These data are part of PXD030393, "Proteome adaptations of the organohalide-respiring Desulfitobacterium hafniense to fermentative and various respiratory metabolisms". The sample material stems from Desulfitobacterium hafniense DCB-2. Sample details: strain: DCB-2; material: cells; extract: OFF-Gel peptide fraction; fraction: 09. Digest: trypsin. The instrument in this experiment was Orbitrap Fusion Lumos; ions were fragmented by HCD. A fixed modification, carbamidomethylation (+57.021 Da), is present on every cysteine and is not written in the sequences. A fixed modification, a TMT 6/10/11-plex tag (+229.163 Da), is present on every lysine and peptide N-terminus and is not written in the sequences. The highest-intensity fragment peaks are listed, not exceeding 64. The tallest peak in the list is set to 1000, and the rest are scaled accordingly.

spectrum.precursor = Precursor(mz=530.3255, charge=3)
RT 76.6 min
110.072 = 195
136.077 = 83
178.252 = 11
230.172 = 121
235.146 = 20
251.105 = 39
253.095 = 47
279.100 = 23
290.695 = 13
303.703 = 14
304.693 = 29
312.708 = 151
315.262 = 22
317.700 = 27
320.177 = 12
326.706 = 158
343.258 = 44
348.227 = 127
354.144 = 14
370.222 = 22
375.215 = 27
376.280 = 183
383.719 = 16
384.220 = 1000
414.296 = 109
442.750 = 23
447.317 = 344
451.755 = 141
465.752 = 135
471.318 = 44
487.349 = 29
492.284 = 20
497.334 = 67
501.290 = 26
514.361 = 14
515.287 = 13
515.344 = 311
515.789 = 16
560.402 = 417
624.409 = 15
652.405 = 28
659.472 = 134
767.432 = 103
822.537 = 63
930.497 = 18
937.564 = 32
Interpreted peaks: 376.280 y1; 447.317 y2; 560.402 y3; 659.472 y4; 822.537 y5; 937.564 y6; 343.258 b1; 414.296 b2; 515.344 b3; 652.405 b4; 326.706 b4^2; 767.432 b5; 384.220 b5^2; 930.497 b6; 465.752 b6^2; 515.287 b7^2; 497.334 b3-18; 317.700 b4-18^2; 375.215 b5-18^2; 315.262 a1; 487.349 a3; 624.409 a4; 251.105 int(DY-28); 253.095 int(HD); 279.100 int(DY); 354.144 int(THD); 110.072 immonium H; 136.077 immonium Y; 230.172 whole tag; 515.789 b7^2 isotope
Candidate sequences:
1. IATHDYVLAK, almost certain, 99%
Elemental formula: C68[13C]8H123N15[15N]2O19
Theoretical neutral mass: 1587.9390 Da
Error: +9.8 ppm
Neutral mass: 1587.955 Da
Termini: one end was not made by the enzyme